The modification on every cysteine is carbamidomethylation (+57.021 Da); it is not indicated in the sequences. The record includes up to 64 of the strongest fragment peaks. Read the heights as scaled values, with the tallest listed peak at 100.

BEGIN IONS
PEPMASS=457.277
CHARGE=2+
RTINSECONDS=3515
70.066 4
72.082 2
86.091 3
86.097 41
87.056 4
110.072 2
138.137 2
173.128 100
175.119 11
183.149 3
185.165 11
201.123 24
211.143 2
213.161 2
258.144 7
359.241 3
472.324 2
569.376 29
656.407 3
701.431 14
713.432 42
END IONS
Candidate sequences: {"SLGSPIALR": "99%"}
Modified residues: none
Elemental formula: C40H72N12O12
Share of listed intensity explained: 87%
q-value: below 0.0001
Source protein: Chorismate synthase (aroC, A0ACD4BB37)
Protein positions: 68-76
What each peak is: 175.119: y1 +R | 359.241: y3 +AL | 472.324: y4 +I | 569.376: y5 +P | 656.407: y6 +S | 713.432: y7 +G | 201.123: b2 +SL | 258.144: b3 +G | 173.128: a2 | 183.149: internal PI-CO | 211.143: internal PI | 70.066: Imm-P | 86.097: Imm-L/I

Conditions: The sample originates from Microbacterium sp. Enzyme used for proteolysis: trypsin. The peptides were measured on Q Exactive HF.